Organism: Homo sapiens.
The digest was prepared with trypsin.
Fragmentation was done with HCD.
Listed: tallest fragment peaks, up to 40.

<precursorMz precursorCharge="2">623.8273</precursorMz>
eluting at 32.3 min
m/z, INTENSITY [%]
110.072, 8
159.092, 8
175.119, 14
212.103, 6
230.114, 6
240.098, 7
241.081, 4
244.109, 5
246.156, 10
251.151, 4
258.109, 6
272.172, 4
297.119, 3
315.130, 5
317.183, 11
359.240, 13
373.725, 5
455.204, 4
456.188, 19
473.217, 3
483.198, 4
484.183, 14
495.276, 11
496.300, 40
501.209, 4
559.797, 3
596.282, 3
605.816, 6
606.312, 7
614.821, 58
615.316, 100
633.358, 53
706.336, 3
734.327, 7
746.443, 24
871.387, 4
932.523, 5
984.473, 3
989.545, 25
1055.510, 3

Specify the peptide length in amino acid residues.
Peptide length = 10 residues.

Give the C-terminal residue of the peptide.
Arginine (R)

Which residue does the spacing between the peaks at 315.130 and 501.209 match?
The separation is 186.079, consistent with tryptophan (W) at residue mass 186.079.

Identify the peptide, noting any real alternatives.
* QEGWIHHLAR (prob. 99%)

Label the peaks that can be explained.
175.119 -> y1, 246.156 -> y2, 359.240 -> y3, 496.300 -> y4, 633.358 -> y5, 317.183 -> y5^2, 746.443 -> y6, 373.725 -> y6^2, 932.523 -> y7, 989.545 -> y8, 495.276 -> y8^2, 559.797 -> y9^2, 258.109 -> b2, 315.130 -> b3, 501.209 -> b4, 240.098 -> b2-H2O, 241.081 -> b2-NH3, 297.119 -> b3-H2O, 483.198 -> b4-H2O, 484.183 -> b4-NH3, 596.282 -> b5-H2O, 734.327 -> b6-NH3, 871.387 -> b7-NH3, 984.473 -> b8-NH3, 1055.510 -> b9-NH3, 230.114 -> a2, 473.217 -> a4, 614.821 -> precursor-H2O^2, 615.316 -> precursor-NH3^2, 244.109 -> int GW, 251.151 -> int IH, 110.072 -> immonium H, 159.092 -> immonium W

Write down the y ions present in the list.
y1, y2, y3, y4, y5, y6, y7, y8 and y9.

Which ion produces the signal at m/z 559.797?
The peak at m/z 559.797 is the ion y9^2, which here means the last 9 residues (EGWIHHLAR), charge 2+.

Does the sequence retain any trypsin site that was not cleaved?
The peptide contains none.